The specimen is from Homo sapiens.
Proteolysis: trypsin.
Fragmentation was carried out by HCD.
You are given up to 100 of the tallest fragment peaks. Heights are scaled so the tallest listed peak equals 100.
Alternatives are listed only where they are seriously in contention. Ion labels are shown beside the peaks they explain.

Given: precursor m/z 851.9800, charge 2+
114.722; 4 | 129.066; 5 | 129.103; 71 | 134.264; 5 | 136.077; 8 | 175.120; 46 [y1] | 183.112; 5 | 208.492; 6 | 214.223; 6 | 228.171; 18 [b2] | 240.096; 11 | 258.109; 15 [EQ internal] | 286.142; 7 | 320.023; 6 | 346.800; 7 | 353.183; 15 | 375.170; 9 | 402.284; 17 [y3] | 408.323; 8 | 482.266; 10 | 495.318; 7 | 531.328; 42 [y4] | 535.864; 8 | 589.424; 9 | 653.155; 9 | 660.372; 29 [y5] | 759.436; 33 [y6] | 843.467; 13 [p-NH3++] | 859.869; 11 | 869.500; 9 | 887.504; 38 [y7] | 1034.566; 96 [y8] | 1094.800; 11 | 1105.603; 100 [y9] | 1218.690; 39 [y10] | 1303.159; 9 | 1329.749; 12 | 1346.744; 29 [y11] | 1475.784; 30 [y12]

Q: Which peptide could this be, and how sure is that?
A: {"VKEQLAFQVEQ(deam)VKR": 0.98}

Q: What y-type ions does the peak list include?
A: y1, y3, y4, y5, y6, y7, y8, y9, y10, y11 and y12.

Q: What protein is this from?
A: Huntingtin-interacting protein 1-related protein (HIP1R, O75146), residues 488 to 501.

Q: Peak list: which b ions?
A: b2.